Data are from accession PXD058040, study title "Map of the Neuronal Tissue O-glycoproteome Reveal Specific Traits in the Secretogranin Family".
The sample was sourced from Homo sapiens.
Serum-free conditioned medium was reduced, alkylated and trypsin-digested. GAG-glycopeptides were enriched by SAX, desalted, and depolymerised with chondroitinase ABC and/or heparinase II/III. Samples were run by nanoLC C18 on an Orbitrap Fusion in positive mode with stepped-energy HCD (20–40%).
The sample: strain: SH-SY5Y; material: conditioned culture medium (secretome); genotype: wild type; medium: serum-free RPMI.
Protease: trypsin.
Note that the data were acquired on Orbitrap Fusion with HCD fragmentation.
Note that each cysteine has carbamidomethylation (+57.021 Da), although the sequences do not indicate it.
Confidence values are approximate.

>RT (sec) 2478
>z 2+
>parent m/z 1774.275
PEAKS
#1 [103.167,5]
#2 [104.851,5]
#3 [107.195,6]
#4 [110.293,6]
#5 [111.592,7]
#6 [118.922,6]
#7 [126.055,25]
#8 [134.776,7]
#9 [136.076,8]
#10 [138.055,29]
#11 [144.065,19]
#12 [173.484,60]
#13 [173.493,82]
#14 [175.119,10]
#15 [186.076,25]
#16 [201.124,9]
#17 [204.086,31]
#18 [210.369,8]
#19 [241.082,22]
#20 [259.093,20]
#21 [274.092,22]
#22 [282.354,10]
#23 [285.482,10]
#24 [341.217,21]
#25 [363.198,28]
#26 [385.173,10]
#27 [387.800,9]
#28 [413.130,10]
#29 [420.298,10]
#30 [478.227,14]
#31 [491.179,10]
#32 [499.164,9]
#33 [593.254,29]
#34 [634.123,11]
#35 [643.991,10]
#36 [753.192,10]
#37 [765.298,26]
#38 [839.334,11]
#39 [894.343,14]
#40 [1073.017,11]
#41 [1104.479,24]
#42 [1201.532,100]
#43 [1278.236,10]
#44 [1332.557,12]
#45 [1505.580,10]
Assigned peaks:
- 175.119: y1 +R
- 363.198: y3 +TS
- 478.227: y4 +D
- 593.254: y5 +D
- 765.298: y7 +GD
- 894.343: y8 +E
- 1104.479: y10 +PL
- 1201.532: y11 +P
- 341.217: b4
- 385.173: internal DPTA
- 491.179: internal TEEM
Putative peptide: LGLGIDEDDPTADDTSAAVTEEMPPLEGDDDTSR (90%)
Monoisotopic mass: 3546.5315 Da; Bond coverage: 9 of 33; From protein: Heat shock protein HSP 90-alpha (HSP90AA1, P07900); Organism: Homo sapiens